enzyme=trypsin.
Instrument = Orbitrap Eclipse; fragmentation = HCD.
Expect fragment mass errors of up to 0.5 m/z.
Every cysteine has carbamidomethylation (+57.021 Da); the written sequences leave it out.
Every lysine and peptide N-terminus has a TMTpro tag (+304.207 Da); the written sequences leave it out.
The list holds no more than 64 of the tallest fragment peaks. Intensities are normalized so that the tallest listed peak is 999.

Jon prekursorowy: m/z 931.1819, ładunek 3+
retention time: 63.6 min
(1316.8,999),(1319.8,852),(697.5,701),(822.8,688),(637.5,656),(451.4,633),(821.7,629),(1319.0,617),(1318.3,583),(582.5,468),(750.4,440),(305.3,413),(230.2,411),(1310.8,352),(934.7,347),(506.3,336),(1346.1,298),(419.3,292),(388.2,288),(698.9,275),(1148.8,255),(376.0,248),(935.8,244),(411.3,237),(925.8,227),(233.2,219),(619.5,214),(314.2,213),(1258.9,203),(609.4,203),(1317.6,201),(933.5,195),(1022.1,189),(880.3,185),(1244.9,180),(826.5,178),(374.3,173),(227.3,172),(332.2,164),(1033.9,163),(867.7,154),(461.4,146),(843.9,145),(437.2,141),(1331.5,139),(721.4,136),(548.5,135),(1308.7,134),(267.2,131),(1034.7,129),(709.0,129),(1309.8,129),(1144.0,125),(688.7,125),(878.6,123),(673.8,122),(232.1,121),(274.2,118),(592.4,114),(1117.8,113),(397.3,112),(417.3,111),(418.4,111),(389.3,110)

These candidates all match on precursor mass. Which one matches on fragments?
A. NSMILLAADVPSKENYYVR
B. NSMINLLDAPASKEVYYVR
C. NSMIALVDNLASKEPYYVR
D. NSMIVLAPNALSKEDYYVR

C = NSMIALVDNLASKEPYYVR.

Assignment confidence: 99%
Fragment ions:
mz,ion
274.2,y2
419.3,b1 or y3-H2O
437.2,y3
506.3,b2
582.5,y4-H2O
609.4,a3
619.5,b3-H2O
637.5,b3
688.7,b10++
697.5,y5
709.0,y9++
750.4,b4
821.7,b5
822.8,y11++
826.5,y6
880.3,y12++
934.7,b6
935.8,b6 M+1
1033.9,b7
1034.7,b7 M+1
1144.0,y17++
1148.8,b8
1258.9,y7
1346.1,y8